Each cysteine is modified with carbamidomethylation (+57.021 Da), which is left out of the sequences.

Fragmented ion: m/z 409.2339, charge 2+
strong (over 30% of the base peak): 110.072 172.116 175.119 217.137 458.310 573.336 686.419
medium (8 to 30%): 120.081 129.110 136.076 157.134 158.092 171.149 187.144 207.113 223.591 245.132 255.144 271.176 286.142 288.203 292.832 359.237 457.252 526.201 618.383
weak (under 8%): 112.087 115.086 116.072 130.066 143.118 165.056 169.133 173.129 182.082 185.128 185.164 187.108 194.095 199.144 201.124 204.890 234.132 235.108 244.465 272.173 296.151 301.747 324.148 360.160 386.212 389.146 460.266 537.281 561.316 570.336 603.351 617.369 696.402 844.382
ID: MLDVAIR [very strong, 99%]
Modified residues: none
Molecular formula: C35H64N10O10S
Intensity explained: 51%
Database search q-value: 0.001
Source protein: AP-3 complex subunit delta-1 (AP3D1, O14617)
Protein positions: 441-447
Cleavage: one end was not made by the enzyme
Residues the ladder does not order: none
Assigned peaks: imm. R-NH3 = 112.087, internal AI-CO = 157.134, y1-NH3 = 158.092, y1 = 175.119, internal AI = 185.128, a2 = 217.137, b2 = 245.132, y2-NH3 = 271.176, internal DVA = 286.142, y2 = 288.203, y3 = 359.237, b3 = 360.160, y4 = 458.310, y5 = 573.336, y6 = 686.419

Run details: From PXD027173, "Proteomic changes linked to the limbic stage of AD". Species: Homo sapiens. Recorded for this sample: material: brain tissue, entorhinal cortex; clinical group: Alzheimer's disease (Braak stage III-IV); extract: NAS-d3 chemical acetylation, unenriched peptides (global proteome and acetylome). Digested with trypsin. Instrument and fragmentation method: Q Exactive HF, HCD.